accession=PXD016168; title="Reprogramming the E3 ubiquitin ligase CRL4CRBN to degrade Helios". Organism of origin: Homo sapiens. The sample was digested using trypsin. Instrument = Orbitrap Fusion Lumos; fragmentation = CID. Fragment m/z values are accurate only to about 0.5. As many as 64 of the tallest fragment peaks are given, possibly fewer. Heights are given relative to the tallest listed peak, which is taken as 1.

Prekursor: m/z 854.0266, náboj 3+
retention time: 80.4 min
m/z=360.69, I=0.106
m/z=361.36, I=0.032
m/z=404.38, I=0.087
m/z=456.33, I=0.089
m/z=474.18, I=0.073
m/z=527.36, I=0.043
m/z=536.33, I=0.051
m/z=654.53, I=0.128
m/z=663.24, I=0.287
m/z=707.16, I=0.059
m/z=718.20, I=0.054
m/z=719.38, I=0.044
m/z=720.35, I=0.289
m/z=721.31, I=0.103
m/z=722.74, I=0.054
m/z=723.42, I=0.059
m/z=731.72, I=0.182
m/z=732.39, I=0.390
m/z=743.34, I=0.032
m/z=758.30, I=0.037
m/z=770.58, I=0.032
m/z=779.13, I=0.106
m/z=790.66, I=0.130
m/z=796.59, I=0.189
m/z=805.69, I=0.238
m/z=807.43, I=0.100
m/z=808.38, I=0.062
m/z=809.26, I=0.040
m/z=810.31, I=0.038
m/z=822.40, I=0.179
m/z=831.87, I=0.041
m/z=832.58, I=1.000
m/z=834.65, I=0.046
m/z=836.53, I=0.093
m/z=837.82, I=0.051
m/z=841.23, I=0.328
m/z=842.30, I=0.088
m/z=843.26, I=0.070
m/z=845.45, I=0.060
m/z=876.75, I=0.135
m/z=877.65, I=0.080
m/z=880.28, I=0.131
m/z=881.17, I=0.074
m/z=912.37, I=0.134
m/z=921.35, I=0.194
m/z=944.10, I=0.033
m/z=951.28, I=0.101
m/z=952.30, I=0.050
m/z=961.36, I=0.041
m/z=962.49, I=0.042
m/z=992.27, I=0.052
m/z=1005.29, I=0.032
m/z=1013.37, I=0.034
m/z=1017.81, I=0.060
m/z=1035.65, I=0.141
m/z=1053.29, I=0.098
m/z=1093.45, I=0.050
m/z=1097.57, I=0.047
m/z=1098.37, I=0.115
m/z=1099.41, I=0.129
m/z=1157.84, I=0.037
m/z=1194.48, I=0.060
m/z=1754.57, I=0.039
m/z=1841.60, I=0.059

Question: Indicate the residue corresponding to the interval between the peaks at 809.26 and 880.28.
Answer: Gap: 71.02 | Match: alanine (A) | Residue mass: 71.04

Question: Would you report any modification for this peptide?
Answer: Yes, the following: acetylation on the N-terminus, carbamidomethylation on C6, carbamidomethylation on C19 and a TMT 6/10/11-plex tag on K20.

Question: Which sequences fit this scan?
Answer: (ac)-MDSDSC(cam)AAAFHPEEYSPSC(cam)K(tmt)
Conf.: secure, 99%
Lower-ranked matches: none close

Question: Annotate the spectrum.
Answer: 360.69 is y4++, 404.38 is y5++, 536.33 is y2, 663.24 is y9++, 720.35 is y4, 721.31 is y4 M+1, 731.72 is b13++ or y10++, 790.66 is y19-H2O+++ or y19-NH3+++, 796.59 is y19+++ or y11-H2O++, 805.69 is y11++, 807.43 is y5, 808.38 is y5 M+1, 809.26 is b7, 831.87 is y12-H2O++, 841.23 is y12++, 876.75 is y13++, 880.28 is b8, 881.17 is b8 M+1, 951.28 is b9, 952.30 is b9 M+1, 1013.37 is b18++, 1035.65 is y16++, 1098.37 is b10, 1099.41 is y7, 1194.48 is y19++